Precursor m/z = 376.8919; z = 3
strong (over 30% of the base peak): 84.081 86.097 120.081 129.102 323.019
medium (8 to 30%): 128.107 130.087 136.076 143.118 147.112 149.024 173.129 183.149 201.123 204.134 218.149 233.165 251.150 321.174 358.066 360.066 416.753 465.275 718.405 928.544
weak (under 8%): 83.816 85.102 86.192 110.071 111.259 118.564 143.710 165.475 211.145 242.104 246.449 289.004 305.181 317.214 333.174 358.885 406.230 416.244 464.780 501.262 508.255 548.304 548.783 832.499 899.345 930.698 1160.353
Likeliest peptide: VTPLGISKDAK
P(correct): 99%
Mods: none
Elemental formula: C50H89N13O16
Precursor mass error: -1.0 ppm
Bonds covered: 7 of 10
Peak identities:
imm L/I: 86.097
y1-H2O: 129.102
imm K-NH3: 84.081
a2: 173.129
y1: 147.112
y2: 218.149
b2: 201.123
y7: 718.405
y9: 928.544
y1-NH3: 130.087
y3: 333.174
y5: 548.304
y9++: 464.780
y8++: 416.244

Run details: Source organism: Flavobacterium johnsoniae. Recorded for this sample: strain: CJ1827 (streptomycin-resistant derivative of ATCC 17061); material: cell lysate; medium: Casitone Yeast Extract (CYE); extract: anti-GFP co-immunoprecipitation after DSSO cross-linking. The digest was prepared with trypsin. What were the spectra measured on? Q Exactive Plus. Fragment m/z values are singly charged equivalents where a charge could be assigned, and as recorded otherwise.